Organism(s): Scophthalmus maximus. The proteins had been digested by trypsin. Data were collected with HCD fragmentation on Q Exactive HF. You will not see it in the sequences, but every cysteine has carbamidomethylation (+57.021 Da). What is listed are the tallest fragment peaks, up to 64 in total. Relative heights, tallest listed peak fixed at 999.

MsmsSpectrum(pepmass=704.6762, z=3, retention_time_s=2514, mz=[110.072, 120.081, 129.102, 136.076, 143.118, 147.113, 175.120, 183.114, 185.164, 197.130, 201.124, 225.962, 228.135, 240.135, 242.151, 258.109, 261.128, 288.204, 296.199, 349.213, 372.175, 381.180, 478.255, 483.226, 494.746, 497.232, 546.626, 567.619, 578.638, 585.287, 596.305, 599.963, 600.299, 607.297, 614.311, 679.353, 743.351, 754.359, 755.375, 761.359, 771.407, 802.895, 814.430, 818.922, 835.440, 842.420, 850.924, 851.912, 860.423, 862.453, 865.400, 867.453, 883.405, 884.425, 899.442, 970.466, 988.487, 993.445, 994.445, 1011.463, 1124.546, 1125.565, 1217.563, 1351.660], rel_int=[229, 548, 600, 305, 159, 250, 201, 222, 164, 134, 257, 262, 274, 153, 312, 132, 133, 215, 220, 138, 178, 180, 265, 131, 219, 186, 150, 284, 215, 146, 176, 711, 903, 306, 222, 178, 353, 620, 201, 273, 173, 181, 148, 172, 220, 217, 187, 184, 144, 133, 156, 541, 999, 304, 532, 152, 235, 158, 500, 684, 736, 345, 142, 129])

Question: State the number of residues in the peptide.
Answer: Length: 17 residues.

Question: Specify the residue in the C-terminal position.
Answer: Residue: lysine (K).

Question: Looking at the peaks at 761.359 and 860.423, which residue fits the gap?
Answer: The two peaks differ by 99.064; this matches valine (V), residue mass 99.068.

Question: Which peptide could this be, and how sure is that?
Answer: EKQDLM(ox)VQLQEFEETTK
Conf.: 99%

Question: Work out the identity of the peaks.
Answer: [(120.08, "immonium F"), (129.10, "y1-H2O"), (147.11, "y1"), (228.14, "int VQ"), (240.14, "b2-H2O"), (242.15, "int QL"), (258.11, "int QE"), (261.13, "int LM(ox)"), (349.21, "y3"), (372.18, "b6-H2O^2"), (381.18, "b6^2"), (478.26, "y4"), (483.23, "b4-H2O"), (494.75, "b8^2"), (497.23, "y8-H2O^2"), (596.31, "b5-H2O"), (607.30, "y5"), (614.31, "b5"), (743.35, "b6-H2O"), (754.36, "y6"), (761.36, "b6"), (842.42, "b7-H2O"), (860.42, "b7"), (865.40, "y7-H2O"), (883.41, "y7"), (970.47, "b8-H2O"), (988.49, "b8"), (993.45, "y8-H2O"), (994.45, "y8-NH3"), (1011.46, "y8"), (1124.55, "y9"), (1351.66, "y11")]

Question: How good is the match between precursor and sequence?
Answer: Against the calculated m/z of 704.6770, the error is -1.2 ppm.

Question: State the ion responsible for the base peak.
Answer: The peak at m/z 883.405 is y7: the last 7 residues (EFEETTK), charge 1+.

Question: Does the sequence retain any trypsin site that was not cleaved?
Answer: missed=1; after K2.